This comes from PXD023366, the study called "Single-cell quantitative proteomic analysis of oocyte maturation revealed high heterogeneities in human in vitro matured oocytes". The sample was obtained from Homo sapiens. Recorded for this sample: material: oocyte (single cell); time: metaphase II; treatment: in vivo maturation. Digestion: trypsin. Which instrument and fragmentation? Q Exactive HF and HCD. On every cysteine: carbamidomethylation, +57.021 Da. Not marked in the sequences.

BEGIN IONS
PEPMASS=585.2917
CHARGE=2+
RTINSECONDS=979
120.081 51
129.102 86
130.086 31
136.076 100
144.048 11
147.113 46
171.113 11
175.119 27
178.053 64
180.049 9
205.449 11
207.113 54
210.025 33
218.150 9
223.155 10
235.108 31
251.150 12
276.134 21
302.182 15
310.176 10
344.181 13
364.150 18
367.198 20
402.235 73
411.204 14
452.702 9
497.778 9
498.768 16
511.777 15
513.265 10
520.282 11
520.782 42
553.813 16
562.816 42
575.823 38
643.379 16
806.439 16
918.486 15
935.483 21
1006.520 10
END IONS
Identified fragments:
| m/z | ion |
|---|---|
| 147.113 | y1 |
| 218.150 | y2 |
| 402.235 | y4 |
| 643.379 | y6 |
| 806.439 | y7 |
| 935.483 | y8 |
| 1006.520 | y9 |
| 235.108 | b2 |
| 364.150 | b3 |
| 129.102 | y1-H2O |
| 130.086 | y1-NH3 |
| 513.265 | y5-NH3 |
| 207.113 | a2 |
| 136.076 | Y immonium |
Possible peptides:
1. YAEYLQPSAK (90%)
Intensity explained: 49%
Cleavages seen: 7 of 9
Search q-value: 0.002
Protein's organism: Homo sapiens
Measured neutral mass: 1168.569 Da